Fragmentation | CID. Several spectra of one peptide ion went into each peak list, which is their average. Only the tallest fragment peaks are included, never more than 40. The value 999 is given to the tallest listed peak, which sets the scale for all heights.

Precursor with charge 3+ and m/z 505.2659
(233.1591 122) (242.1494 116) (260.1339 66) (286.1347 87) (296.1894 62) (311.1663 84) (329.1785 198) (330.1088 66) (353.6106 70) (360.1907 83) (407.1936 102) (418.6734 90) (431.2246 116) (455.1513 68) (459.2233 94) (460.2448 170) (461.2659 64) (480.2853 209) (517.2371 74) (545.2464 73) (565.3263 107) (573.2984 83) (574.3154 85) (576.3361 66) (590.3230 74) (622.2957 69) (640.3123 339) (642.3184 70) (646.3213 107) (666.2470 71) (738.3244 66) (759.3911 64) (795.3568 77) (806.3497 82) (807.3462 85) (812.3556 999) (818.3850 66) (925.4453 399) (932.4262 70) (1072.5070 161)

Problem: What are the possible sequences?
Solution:
* IQSIFIGDC[+57.0215]PVHK (high)

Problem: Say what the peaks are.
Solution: {"y4": 480.29, "y5": 640.31, "y7": 812.36, "y8": 925.45, "y9": 1072.51, "b2": 242.15, "b3": 329.18, "y6-17": 738.32, "b3-18": 311.17, "internal IGD": 286.13, "internal SIFI": 461.27}